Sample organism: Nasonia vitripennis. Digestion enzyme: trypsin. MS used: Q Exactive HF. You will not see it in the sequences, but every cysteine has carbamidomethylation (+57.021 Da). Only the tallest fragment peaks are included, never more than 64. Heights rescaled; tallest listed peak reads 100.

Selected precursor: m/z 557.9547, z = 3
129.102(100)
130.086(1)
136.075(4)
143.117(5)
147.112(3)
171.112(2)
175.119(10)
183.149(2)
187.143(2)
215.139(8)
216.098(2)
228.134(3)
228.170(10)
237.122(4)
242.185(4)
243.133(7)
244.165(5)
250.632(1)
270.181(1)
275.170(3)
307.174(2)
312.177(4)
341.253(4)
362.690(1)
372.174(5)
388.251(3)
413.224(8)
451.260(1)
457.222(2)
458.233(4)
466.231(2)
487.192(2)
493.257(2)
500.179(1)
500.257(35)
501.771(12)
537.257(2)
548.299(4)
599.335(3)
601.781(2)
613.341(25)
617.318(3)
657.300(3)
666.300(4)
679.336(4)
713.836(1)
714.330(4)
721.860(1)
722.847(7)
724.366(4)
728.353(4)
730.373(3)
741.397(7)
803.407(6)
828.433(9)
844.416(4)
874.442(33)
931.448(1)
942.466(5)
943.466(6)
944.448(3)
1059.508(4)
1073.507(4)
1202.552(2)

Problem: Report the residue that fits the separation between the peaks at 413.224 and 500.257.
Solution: The peaks are 87.033 apart, matching serine (S) with residue mass 87.032.

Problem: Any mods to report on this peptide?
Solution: No modifications to list.

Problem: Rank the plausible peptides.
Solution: VKIEEMNSQLSTHR
Probability: 98%

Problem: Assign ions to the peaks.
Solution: {"175.119": "y1", "215.139": "int. IE-CO", "216.098": "int. SQ", "228.170": "b2", "242.185": "int. KI", "243.133": "int. IE", "250.632": "y4 2+", "307.174": "y5 2+", "312.177": "y2", "341.253": "b3", "362.690": "y6-NH3 2+", "372.174": "int. IEE", "413.224": "y3", "457.222": "b8-H2O 2+", "466.231": "b8 2+", "500.257": "y4", "537.257": "y9 2+", "599.335": "b5", "601.781": "y10 2+", "613.341": "y5", "657.300": "y11-H2O 2+", "666.300": "y11 2+", "713.836": "y12-H2O 2+", "714.330": "y12-NH3 2+", "722.847": "y12 2+", "724.366": "y6-NH3", "730.373": "b6", "741.397": "y6", "828.433": "y7", "844.416": "b7", "931.448": "b8", "942.466": "y8", "943.466": "y8 isotope", "1059.508": "b9", "1073.507": "y9", "1202.552": "y10"}